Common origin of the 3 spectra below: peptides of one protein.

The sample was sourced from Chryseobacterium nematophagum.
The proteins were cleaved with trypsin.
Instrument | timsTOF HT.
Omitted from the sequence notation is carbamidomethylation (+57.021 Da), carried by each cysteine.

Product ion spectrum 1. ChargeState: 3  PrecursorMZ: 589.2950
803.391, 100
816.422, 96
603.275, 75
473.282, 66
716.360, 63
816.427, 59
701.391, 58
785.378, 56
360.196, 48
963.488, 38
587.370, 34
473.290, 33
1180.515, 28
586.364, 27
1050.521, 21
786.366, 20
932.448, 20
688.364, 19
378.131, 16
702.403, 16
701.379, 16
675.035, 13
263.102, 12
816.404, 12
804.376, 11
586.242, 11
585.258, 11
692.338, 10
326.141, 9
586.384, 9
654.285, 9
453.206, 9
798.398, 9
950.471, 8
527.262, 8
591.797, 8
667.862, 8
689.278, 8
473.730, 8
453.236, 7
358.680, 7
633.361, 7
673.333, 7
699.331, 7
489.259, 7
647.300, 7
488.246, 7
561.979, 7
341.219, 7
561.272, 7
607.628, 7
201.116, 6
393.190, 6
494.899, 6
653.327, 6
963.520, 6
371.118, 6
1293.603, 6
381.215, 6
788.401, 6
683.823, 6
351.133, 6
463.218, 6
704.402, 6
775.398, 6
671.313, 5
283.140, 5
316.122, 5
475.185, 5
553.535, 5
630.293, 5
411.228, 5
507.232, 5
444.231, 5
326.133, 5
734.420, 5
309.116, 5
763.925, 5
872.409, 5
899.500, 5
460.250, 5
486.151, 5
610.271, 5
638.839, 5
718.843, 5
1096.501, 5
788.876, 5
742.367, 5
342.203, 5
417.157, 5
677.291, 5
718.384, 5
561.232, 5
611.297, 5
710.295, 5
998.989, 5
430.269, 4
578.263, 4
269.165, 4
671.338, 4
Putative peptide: KNSSADLSFDDLINAR
Confidence in the match: near certain, 99%
Marked peaks:
- int. FD, 263.102
- int. LIN, 341.219
- int. DLI, 342.203
- b7^2+, 358.680
- y3, 360.196
- int. FDD, 378.131
- b8-H2O^2+, 393.190
- a5, 460.250
- int. DLSF, 463.218
- y4, 473.282
- y8-NH3^2+, 473.730
- b5, 488.246
- b6-H2O, 585.258
- b6-NH3, 586.242
- y5, 586.364
- b6, 603.275
- b12^2+, 647.300
- a7, 688.364
- b7-NH3, 699.331
- y6, 701.391
- b7, 716.360
- y13^2+, 718.843
- a8, 775.398
- b8-H2O, 785.378
- b8-NH3, 786.366
- y7-H2O, 798.398
- b8, 803.391
- y7, 816.422
- b9-H2O, 932.448
- b9, 950.471
- y8, 963.488
- y9, 1050.521
- b11, 1180.515
- b12, 1293.603

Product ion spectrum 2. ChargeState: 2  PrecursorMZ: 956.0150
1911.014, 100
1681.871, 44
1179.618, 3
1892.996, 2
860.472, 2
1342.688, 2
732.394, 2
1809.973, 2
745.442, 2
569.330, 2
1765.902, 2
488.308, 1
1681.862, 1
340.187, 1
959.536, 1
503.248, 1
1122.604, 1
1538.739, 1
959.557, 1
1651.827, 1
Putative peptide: TKPLEYGYVDEKDILK
Confidence in the match: near certain, 99%
Marked peaks:
- int. PLE, 340.187
- y4, 488.308
- int. PLEY, 503.248
- b5, 569.330
- b6, 732.394
- y6, 745.442
- y7, 860.472
- y8, 959.536
- y9, 1122.604
- y10, 1179.618
- y11, 1342.688
- b13, 1538.739
- b14, 1651.827
- y14, 1681.871
- y15, 1809.973
- parent, 1911.014

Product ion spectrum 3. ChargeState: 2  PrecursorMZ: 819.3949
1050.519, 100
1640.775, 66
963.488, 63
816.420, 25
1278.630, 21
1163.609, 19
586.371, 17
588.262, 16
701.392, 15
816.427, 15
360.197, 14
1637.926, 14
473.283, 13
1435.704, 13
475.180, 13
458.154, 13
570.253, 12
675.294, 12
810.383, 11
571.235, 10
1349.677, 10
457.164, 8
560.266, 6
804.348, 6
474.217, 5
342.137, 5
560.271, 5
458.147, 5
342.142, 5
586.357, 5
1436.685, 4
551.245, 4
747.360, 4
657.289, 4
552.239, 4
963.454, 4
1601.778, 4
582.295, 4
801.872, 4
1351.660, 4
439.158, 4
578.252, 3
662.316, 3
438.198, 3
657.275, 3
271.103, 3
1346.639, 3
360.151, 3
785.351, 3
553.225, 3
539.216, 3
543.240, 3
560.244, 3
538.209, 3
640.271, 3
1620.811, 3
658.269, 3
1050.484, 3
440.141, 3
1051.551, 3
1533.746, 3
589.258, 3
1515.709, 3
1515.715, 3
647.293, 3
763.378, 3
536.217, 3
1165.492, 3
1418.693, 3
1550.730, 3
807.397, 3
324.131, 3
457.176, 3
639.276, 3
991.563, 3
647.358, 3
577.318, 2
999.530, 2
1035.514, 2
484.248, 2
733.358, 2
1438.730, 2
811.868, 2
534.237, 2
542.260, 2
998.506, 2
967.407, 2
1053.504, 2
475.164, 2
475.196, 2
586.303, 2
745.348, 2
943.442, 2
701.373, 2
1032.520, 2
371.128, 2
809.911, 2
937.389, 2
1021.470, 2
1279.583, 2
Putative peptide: NSSADLSFDDLINAR
Confidence in the match: near certain, 99%
Marked peaks:
- b3-H2O, 271.103
- b4-H2O, 342.142
- b4, 360.151
- y3, 360.197
- b5-H2O, 457.164
- b5-NH3, 458.154
- y4, 473.283
- b5, 475.180
- a6, 560.266
- b6-H2O, 570.253
- b6-NH3, 571.235
- y5, 586.371
- b6, 588.262
- b7-H2O, 657.289
- b7-NH3, 658.269
- b7, 675.294
- y6, 701.392
- b8-H2O, 804.348
- parent-H2O^2+, 810.383
- y7, 816.420
- b9, 937.389
- y8, 963.488
- y9-H2O, 1032.520
- y9, 1050.519
- y10, 1163.609
- b11, 1165.492
- y11, 1278.630
- y12, 1349.677
- y13-H2O, 1418.693
- y13, 1436.685

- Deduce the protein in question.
  Gliding motility protein GldN (gldN, A0A3M7LAE5).

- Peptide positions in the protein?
  TKPLEYGYVDEKDILK (50-65), KNSSADLSFDDLINAR (247-262), NSSADLSFDDLINAR (248-262).

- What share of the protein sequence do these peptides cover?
  The coverage comes to 32 of 312 residues, or 10%.